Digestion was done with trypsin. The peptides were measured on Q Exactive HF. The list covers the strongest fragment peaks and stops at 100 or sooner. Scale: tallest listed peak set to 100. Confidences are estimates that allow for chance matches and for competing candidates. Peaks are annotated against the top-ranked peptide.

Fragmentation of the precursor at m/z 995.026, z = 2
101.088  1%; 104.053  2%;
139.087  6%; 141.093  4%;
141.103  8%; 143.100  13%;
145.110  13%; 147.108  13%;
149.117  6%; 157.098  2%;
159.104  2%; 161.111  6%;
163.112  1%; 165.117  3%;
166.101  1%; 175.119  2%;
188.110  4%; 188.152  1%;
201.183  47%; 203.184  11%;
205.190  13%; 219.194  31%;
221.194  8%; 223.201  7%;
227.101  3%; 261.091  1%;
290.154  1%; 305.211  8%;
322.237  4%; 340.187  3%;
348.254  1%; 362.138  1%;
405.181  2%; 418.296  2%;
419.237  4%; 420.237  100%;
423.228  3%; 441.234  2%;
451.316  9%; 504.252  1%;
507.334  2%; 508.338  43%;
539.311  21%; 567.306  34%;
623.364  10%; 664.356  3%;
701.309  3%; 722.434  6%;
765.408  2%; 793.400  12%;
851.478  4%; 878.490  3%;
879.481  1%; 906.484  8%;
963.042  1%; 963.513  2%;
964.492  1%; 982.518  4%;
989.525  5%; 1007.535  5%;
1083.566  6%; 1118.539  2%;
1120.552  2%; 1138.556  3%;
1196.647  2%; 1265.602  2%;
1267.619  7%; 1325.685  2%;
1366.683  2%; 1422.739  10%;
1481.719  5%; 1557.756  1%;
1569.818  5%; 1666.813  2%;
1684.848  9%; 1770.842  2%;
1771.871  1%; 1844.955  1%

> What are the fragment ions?
  451.316 y_1 +K(itraq8)
  508.338 y_2 +G
  623.364 y_3 +D
  722.434 y_4 +V
  851.478 y_5 +E
  982.518 y_6 +M
  1083.566 y_7 +T
  1196.647 y_8 +L
  1325.685 y_9 +E
  1422.739 y_10 +P
  1569.818 y_11 +F
  420.237 b_1 +(itraq8)-D
  567.306 b_2 +F
  664.356 b_3 +P
  793.400 b_4 +E
  906.484 b_5 +L
  1007.535 b_6 +T
  1138.556 b_7 +M
  1267.619 b_8 +E
  1366.683 b_9 +V
  1481.719 b_10 +D
  964.492 y_6-18
  989.525 b_6-18
  1120.552 b_7-18
  539.311 a_2
  765.408 a_4
  878.490 a_5
  227.101 internal PE
  261.091 internal ME
  340.187 internal PEL
  362.138 internal TME
  441.234 internal PELT
  104.053 immonium M
  305.211 intact tag

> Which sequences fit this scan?
(itraq8)-DFPELTMEVDGK(itraq8) - 99%